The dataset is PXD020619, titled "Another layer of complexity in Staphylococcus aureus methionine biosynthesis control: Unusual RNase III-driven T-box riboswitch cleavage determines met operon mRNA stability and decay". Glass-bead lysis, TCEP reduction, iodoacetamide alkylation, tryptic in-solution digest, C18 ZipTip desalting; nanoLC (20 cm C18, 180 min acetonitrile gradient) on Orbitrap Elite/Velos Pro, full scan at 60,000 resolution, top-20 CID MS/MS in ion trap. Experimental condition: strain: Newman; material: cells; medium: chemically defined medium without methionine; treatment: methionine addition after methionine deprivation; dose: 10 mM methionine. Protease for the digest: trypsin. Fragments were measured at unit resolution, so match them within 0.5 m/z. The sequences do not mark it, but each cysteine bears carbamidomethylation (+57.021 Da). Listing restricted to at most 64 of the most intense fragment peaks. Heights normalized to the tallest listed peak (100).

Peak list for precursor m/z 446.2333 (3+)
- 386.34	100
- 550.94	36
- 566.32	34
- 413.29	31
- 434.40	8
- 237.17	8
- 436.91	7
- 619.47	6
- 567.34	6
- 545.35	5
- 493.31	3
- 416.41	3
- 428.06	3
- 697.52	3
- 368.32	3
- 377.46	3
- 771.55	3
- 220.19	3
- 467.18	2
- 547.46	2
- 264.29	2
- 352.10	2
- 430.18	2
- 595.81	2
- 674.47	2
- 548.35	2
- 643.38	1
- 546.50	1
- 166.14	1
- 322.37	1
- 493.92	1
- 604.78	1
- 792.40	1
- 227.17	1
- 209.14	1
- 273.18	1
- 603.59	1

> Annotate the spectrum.
416.41 is y3 +LRK, 545.35 is y4 +E, 674.47 is y5 +E, 771.55 is y6 +P, 386.34 is y6++, 493.31 is y8++ +VD, 550.94 is y9++ +D, 619.47 is y10++ +H, 413.29 is y10+++, 237.17 is b2 +VH, 352.10 is b3 +D, 566.32 is b5 +VD, 377.46 is y6-H2O++, 434.40 is b4-NH3 or y7-H2O++, 546.50 is y4 isotope, 567.34 is b5 isotope

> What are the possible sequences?
VHDVDPEELRK, near certain, 99%